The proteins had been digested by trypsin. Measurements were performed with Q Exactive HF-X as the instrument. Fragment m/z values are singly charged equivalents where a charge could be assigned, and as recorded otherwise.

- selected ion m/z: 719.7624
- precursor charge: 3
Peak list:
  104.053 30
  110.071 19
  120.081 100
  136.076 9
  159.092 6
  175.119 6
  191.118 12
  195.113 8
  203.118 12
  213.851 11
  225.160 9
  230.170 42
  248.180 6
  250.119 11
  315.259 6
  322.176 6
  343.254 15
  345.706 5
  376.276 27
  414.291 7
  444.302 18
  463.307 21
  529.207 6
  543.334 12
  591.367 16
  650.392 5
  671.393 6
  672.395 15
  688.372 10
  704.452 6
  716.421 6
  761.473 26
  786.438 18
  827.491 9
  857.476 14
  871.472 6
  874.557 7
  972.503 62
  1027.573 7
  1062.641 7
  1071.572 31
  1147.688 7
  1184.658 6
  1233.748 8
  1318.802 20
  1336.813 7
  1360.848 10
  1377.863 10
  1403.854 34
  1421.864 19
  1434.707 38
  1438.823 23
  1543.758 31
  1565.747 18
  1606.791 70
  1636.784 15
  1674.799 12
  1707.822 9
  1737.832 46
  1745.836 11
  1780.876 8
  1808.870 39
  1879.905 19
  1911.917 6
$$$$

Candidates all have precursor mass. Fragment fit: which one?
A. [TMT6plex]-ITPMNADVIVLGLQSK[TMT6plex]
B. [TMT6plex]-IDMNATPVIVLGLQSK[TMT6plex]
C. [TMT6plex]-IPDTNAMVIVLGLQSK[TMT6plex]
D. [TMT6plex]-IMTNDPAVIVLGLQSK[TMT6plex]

The peptide is [TMT6plex]-ITPMNADVIVLGLQSK[TMT6plex] (A). Matched b and y fragment ions: 14 for A, 10 for B, 10 for C and 10 for D.

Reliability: high
Fragment matches:
  104.05 Imm-M
  230.17 whole tag
  315.26 a1
  343.25 b1
  376.28 y1
  444.30 b2
  463.31 y2
  529.21 internal-PMNAD
  591.37 y3
  672.40 b4
  704.45 y4
  761.47 y5
  786.44 b5
  857.48 b6
  874.56 y6
  972.50 b7
  1071.57 b8
  1184.66 b9